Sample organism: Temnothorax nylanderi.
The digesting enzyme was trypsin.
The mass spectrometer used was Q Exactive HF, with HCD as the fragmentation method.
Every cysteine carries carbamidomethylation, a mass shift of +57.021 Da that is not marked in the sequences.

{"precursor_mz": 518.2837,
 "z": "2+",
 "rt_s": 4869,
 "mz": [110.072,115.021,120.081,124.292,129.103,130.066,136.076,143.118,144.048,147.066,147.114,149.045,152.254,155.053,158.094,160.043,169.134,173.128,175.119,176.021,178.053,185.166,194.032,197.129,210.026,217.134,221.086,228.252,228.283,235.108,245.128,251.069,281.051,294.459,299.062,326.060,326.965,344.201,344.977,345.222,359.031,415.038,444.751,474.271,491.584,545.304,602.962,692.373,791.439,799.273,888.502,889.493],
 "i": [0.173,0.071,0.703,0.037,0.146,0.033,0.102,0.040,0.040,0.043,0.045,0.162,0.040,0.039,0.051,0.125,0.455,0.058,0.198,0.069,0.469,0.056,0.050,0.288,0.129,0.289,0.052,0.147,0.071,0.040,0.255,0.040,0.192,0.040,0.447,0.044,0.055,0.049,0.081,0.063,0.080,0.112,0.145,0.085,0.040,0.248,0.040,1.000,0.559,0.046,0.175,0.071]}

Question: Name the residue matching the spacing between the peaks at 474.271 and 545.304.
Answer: For a gap of 71.033, the match is alanine (A), with residue mass 71.037.

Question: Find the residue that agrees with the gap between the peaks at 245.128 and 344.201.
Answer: The observed gap, 99.073, agrees with the residue mass of valine (V), 99.068.

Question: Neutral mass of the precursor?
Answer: The m/z less the proton mass (1.00728), all multiplied by 2, is 1034.553 Da.

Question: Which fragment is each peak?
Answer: 120.08 (F immonium), 158.09 (y1-NH3), 169.13 (int(PV-CO)), 175.12 (y1), 197.13 (int(PV)), 217.13 (a2), 245.13 (b2), 344.20 (b3), 345.22 (y3), 444.75 (y8(2+)), 474.27 (y4), 545.30 (y5), 692.37 (y6), 791.44 (y7), 888.50 (y8)

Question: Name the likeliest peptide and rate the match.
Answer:
#1 FPVFAEAVR, 0.99

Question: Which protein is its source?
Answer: Fatty acid synthase (LOC112463257, A0A6J1QTV7, Temnothorax curvispinosus), residues 533 to 541 (other genes whose proteins hold it: 1).

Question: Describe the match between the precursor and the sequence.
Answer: That is an error of -2.0 ppm, since the calculated m/z is 518.2847.

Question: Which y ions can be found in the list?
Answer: y1, y3, y4, y5, y6, y7 and y8.